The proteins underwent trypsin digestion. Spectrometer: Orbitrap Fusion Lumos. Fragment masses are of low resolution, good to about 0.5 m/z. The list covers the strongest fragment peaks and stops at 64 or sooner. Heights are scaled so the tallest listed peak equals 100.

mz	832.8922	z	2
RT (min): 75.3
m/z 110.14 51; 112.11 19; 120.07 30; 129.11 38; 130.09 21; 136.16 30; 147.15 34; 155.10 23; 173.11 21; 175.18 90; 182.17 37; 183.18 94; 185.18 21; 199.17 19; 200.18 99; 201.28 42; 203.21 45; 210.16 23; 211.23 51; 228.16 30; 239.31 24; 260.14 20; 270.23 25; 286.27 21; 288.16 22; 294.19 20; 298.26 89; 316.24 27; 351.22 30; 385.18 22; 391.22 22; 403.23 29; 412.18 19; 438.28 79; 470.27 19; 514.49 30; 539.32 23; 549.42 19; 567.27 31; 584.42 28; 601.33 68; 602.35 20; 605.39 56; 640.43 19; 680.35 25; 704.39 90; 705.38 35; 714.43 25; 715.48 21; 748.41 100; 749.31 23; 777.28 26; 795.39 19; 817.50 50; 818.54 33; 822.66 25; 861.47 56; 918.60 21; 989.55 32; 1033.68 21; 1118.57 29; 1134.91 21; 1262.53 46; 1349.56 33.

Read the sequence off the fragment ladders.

Precursor neutral mass is 1663.770 Da (m/z 832.8922, charge state 2+).

Starting from water plus a proton (19.018), the y series reads from the C-terminus:
y1 147.15: +128.13 = K/Q
y2 294.19: +147.04 = F
y3 351.22: +57.03 = G
y4 438.28: +87.06 = S
y5 601.33: +163.05 = Y
y6 748.41: +147.08 = F
y7 861.47: +113.06 = L/I
y8 989.55: +128.08 = K/Q
y9 1118.57: +129.02 = E
y11 1262.53: +143.96 = maybe G + S; order not shown
y12 1349.56: +87.03 = S
The last y ion falls 315.22 short of MH+, which corresponds to maybe E + W; order not shown

b ladder as read from the N-terminus, with a proton (1.007) as the base:
b2 203.21: +202.20 = maybe A + M, or D + S, or T + T; order not shown
b3 316.24: +113.03 = L/I
b4 403.23: +86.99 = S

That gives {202.20}LS{143.96}E(K/Q)LFYSGF(K/Q); these steps do not settle the rest. Leu and Ile weigh the same, so both are written L.

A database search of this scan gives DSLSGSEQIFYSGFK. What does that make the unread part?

DS accounts for the 202.20 gap (calc. 202.059).
GS accounts for the 143.96 gap (calc. 144.053).
Total: 1663.773 Da calculated, 1663.770 Da from the precursor.

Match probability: 99%
Peak assignments:
| m/z | ion |
|---|---|
| 147.15 | y1 |
| 294.19 | y2 |
| 351.22 | y3 |
| 438.28 | y4 |
| 601.33 | y5 |
| 748.41 | y6 |
| 861.47 | y7 |
| 989.55 | y8 |
| 1118.57 | y9 |
| 1262.53 | y11 |
| 1349.56 | y12 |
| 203.21 | b2 |
| 316.24 | b3 |
| 403.23 | b4 |
| 129.11 | y1-H2O |
| 185.18 | b2-H2O |
| 298.26 | b3-H2O |
| 385.18 | b4-H2O |
| 175.18 | a2 |
| 288.16 | a3 |
| 120.07 | F immonium |
| 136.16 | Y immonium |
| 602.35 | y5 13C |
| 749.31 | y6 13C |